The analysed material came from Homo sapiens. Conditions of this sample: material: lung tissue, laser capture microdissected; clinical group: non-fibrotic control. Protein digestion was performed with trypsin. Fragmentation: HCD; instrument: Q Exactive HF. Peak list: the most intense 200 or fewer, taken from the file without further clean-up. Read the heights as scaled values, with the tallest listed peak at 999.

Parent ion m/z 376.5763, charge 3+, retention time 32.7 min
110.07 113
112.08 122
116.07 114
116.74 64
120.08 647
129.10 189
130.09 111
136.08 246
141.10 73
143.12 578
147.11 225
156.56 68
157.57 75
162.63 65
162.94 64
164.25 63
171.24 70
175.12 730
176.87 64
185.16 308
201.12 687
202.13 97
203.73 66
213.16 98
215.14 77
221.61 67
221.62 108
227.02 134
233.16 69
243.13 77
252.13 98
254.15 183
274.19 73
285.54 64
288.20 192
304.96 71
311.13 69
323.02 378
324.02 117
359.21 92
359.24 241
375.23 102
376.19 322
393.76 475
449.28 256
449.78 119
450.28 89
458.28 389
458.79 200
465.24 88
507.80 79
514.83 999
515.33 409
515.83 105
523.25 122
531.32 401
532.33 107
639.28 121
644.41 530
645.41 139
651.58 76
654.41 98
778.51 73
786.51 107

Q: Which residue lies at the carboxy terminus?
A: It is arginine (R).

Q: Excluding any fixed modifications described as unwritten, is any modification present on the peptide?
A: Yes; methylation on K4.

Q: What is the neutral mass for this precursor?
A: 1126.707 Da, which is the difference m/z − 1.00728 multiplied by 3.

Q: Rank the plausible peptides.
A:
1. VLEK[+14.0157]LGVTVR [90%]

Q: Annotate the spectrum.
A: 175.12 = y1 | 274.19 = y2 | 531.32 = y5 | 644.41 = y6 | 786.51 = y7 | 393.76 = y7++ | 458.28 = y8++ | 514.83 = y9++ | 213.16 = b2 | 654.41 = b6 | 449.28 = y8-H2O++ | 185.16 = a2 | 201.12 = int. VT | 215.14 = int. LE-CO | 243.13 = int. LE | 202.13 = int. VT M+1 | 449.78 = y8-H2O++ M+1 | 450.28 = y8-H2O++ M+2 | 458.79 = y8++ M+1 | 515.33 = y9++ M+1 | 515.83 = y9++ M+2 | 532.33 = y5 M+1 | 645.41 = y6 M+1

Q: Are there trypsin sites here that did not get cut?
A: Zero.

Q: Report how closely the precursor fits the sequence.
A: The expected m/z is 376.5764, making the error -0.3 ppm.

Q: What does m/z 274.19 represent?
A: The ion y2 gives the peak at m/z 274.19; it corresponds to the last 2 residues (VR), charge 1+.

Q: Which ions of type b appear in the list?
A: b2 and b6.